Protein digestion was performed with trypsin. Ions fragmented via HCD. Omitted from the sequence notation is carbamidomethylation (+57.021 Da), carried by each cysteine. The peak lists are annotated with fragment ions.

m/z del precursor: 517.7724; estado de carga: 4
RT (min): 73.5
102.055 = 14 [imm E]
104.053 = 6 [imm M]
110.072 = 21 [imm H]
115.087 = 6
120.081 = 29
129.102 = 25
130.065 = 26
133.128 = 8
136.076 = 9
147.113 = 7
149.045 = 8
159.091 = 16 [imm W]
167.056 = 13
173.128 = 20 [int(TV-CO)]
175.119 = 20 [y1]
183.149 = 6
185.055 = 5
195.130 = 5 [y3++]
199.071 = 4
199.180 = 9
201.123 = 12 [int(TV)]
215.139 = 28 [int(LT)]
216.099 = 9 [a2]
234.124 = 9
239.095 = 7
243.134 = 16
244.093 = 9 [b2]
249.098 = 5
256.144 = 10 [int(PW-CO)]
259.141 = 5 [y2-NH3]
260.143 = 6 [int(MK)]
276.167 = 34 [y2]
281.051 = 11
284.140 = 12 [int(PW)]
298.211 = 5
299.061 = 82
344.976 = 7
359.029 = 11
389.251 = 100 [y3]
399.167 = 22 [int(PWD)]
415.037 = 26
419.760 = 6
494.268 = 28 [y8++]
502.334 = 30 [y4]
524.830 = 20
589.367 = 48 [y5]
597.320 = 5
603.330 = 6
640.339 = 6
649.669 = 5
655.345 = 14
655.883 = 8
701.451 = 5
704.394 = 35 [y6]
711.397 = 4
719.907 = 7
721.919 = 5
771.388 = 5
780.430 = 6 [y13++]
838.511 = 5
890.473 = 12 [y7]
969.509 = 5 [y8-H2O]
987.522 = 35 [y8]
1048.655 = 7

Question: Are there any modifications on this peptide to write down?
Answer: No modifications to list.

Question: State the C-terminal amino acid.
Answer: Arginine (R)

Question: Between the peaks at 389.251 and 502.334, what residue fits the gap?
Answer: The residue mass of leucine or isoleucine (L/I) is 113.084, which matches the gap of 113.083.

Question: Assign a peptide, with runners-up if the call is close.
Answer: NEQHTVMKLPWDSLLTR 99%